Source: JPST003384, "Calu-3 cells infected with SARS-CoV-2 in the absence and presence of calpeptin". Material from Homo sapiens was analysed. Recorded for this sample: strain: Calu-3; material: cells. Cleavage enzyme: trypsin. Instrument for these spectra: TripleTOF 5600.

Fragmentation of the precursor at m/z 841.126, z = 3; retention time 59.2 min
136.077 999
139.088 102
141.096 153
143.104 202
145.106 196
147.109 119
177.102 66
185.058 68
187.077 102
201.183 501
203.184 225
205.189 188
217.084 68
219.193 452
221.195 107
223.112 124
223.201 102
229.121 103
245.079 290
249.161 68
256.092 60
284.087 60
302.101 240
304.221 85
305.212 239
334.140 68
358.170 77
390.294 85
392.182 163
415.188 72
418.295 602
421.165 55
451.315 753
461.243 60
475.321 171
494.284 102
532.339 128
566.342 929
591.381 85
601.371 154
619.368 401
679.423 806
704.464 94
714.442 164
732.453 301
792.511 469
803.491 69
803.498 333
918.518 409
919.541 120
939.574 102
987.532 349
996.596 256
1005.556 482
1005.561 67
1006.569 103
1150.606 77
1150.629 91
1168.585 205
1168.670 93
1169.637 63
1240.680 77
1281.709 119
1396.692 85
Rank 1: (+304.21)-LGGSLADSYLDEGFLLDK(+304.21)
Probability: 99%
Other contenders: -
Chemical formula: C100[13C]14H181N25[15N]2O36; Calculated mass: 2520.3573 Da; Intensity explained: 60%; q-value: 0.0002; From protein: T-complex protein 1 subunit beta (CCT2, P78371); Organism: Homo sapiens; Order not shown by the fragments: Y9-L10, D11-E12
Annotation: immonium Y at 136.077, y2 at 566.342, y3 at 679.423, y1 at 451.315, b1 at 418.295, b8 at 1005.556, y4 at 792.511, b7 at 918.518, b4 at 619.368, b8-H2O at 987.532, b5 at 732.453, y6 at 996.596, tag ion at 305.212, b2 at 475.321, b5-H2O at 714.442, int YLD at 392.182, b4-H2O at 601.371, b3 at 532.339, b10 at 1281.709, y5 at 939.574, b9-H2O at 1150.606, y8 at 1240.680, b6 at 803.491, int EGF at 334.140